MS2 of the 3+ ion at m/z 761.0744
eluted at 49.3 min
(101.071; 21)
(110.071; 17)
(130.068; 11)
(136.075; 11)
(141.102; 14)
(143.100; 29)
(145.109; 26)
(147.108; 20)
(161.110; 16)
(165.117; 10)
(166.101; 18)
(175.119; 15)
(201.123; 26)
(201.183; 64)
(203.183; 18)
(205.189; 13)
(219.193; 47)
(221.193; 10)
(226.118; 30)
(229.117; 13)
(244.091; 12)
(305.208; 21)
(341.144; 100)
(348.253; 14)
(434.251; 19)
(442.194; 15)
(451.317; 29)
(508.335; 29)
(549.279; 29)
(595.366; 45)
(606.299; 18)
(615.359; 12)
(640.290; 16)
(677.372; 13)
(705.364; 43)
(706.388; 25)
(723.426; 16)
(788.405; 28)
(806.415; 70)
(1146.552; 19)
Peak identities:
341.14  int. PQD
806.42  b5
595.37  y3
705.36  b4
451.32  y1
508.34  y2
549.28  b2
788.41  b5-H2O
101.07  immonium Q
305.21  tag ion
1146.55  b8
434.25  b1
606.30  b3
723.43  y4
640.29  int. PQDLAD
677.37  a4
Ranking:
  [+304.2054]-EN[+0.9840]GVTPQDLADLQSGK[+304.2054] (99%)
Formula: C83[13C]14H161N25[15N]2O35
Calculated mass: 2280.2059 Da
Precursor mass error: -2.0 ppm
Explained intensity: 52%
Cleavages seen: 10 of 15
Measured neutral mass: 2280.201 Da
Residues whose order the peaks leave open: P6-D8, L9-L12

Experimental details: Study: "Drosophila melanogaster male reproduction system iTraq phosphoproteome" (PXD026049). Organism of origin: Drosophila melanogaster. The sample: material: male reproductive system (testis, accessory gland, ejaculatory duct, ejaculatory bulb); extract: TiO2 phosphopeptide enrichment; mixed conditions: Wolbachia wMel-infected and uninfected males, 3 replicates each. Enzyme: trypsin. Instrument = Q Exactive HF; fragmentation = HCD.